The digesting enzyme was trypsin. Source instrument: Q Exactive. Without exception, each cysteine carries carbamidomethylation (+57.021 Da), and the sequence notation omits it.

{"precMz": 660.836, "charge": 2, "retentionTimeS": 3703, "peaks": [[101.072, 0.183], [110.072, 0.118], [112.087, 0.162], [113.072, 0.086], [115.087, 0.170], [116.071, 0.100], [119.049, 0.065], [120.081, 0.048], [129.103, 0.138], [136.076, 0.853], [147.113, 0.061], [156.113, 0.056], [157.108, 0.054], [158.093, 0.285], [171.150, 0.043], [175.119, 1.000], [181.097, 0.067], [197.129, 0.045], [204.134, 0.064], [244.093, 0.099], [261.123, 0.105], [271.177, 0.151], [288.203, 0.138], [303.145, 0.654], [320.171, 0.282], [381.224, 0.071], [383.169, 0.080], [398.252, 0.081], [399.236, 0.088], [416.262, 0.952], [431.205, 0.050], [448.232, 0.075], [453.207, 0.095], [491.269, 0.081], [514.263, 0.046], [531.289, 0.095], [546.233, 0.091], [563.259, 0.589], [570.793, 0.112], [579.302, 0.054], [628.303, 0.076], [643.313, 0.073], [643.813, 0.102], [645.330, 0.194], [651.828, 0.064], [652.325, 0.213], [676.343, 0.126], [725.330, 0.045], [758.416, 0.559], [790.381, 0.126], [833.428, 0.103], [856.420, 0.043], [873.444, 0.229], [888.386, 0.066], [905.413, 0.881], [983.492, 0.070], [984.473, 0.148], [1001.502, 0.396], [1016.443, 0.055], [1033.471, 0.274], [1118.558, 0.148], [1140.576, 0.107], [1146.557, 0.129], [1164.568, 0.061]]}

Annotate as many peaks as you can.
175.119 (y1), 288.203 (y2), 416.262 (y3), 531.289 (y4), 645.330 (y5), 758.416 (y6), 873.444 (y7), 1001.502 (y8), 579.302 (y9++), 320.171 (b2), 448.232 (b3), 563.259 (b4), 676.343 (b5), 790.381 (b6), 905.413 (b7), 453.207 (b7++), 1033.471 (b8), 1146.557 (b9), 157.108 (y1-H2O), 158.093 (y1-NH3), 271.177 (y2-NH3), 398.252 (y3-H2O), 399.236 (y3-NH3), 514.263 (y4-NH3), 628.303 (y5-NH3), 856.420 (y7-NH3), 983.492 (y8-H2O), 984.473 (y8-NH3), 1140.576 (y9-NH3), 570.793 (y9-NH3++), 303.145 (b2-NH3), 431.205 (b3-NH3), 546.233 (b4-NH3), 888.386 (b7-NH3), 1016.443 (b8-NH3), 1118.558 (a9), 651.828 (p-H2O++), 652.325 (p-NH3++), 244.093 (internal QD), 101.072 (imm(Q)), 112.087 (imm(R-NH3)), 136.076 (imm(Y))

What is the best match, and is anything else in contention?
YRQDLNDQLR
Estimated probability: 0.99
Alternatives: none close

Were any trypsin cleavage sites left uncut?
Missed cleavage count: 1; located after R2.

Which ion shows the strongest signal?
That peak, m/z 175.119, is y1: the last residue (R), charge 1+.

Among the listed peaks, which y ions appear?
y1, y2, y3, y4, y5, y6, y7, y8 and y9.

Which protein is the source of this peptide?
DNA-directed RNA polymerase subunit beta (rpoB, Q7WRD9), residues 962 to 971.